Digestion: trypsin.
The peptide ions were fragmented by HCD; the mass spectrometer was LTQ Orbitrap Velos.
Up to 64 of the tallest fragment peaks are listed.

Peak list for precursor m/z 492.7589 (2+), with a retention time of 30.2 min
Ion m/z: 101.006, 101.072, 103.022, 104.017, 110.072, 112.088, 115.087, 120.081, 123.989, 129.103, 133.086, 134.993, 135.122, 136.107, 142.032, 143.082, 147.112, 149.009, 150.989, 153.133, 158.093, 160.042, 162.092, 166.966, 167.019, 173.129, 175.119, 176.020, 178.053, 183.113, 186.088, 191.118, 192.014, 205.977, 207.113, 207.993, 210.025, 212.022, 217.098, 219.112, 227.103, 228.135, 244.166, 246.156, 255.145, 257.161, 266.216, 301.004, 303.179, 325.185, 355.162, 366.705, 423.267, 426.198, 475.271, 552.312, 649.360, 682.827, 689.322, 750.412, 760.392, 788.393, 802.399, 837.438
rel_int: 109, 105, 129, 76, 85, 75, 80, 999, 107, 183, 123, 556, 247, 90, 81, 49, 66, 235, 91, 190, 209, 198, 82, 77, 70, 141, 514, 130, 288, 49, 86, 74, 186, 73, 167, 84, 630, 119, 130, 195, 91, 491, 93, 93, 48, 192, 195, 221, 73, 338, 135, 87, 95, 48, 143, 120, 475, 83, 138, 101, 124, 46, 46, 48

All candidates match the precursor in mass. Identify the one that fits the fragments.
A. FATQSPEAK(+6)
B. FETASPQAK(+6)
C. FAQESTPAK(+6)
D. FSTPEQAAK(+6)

Option D.

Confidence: 0.99
Peaks accounted for: 120.081 = imm(F) | 649.360 = y6 | 325.185 = y6²⁺ | 135.122 = y1-H2O | 153.133 = y1 | 207.113 = a2 | 355.162 = internal-PEQ | 217.098 = b2-H2O | 552.312 = y5 | 101.072 = imm(Q) | 750.412 = y7 | 423.267 = y4 | 136.107 = y1-NH3 | 366.705 = y7-H2O²⁺ | 426.198 = internal-PEQA | 837.438 = y8